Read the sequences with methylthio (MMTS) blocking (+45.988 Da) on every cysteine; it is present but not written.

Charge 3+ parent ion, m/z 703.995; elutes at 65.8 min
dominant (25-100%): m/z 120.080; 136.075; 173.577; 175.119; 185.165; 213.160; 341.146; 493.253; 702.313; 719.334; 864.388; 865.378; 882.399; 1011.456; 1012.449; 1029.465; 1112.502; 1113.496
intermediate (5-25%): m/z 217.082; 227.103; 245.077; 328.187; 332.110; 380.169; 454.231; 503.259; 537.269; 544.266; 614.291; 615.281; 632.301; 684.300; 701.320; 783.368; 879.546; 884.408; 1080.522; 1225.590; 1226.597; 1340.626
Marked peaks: none made
Sequence: no reliable match
Precursor neutral mass: 2108.963 Da

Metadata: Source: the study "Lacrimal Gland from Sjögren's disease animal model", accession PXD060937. The analysed material came from Mus musculus. Experimental condition: material: lacrimal gland; strain: BALB/c; health: healthy control; time: 38 weeks of age; extract: urea lysate, S-Trap tryptic digest. The peptides result from digestion with trypsin. Fragment spectra were generated by HCD and measured on Orbitrap Fusion ETD.